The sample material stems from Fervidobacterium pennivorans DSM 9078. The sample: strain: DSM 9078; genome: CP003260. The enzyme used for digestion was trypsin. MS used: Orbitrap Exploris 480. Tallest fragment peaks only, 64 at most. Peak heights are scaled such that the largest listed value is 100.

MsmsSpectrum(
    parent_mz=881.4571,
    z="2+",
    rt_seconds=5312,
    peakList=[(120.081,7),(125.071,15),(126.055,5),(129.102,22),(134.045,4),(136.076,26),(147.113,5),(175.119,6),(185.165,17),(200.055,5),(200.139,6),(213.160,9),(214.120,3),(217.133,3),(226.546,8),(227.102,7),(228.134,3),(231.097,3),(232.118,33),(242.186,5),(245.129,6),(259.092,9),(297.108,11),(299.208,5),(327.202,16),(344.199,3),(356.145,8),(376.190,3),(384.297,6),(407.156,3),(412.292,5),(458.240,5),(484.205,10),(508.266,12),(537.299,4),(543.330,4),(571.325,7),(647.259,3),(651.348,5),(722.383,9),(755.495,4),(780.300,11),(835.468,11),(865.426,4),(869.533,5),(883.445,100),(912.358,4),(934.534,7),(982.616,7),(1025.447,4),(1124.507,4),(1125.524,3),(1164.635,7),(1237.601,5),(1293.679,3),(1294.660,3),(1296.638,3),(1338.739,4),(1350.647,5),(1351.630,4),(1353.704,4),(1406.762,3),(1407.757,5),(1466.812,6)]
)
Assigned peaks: {"134.045": "y1+ +D", "297.108": "y2+ +Y", "780.300": "y6+", "1350.647": "y11+", "242.186": "b2+ +LK", "299.208": "b3+ +G", "412.292": "b4+ +I", "755.495": "b7+ +PFV", "869.533": "b8+ +N", "982.616": "b9+ +L", "407.156": "y3-H2O+", "384.297": "a4+", "120.081": "F immonium", "136.076": "Y immonium"}
Potential peptides: {"LKGIPFVNLPEEQYD": "90%"}
Calculated monoisotopic mass: 1760.8985 Da | Mass error: +0.6 ppm | Explained intensity: 19% | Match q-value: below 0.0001 | Measured neutral mass: 1760.900 Da | Residues the ladder does not order: L1-K2, P5-V7, P10-Q13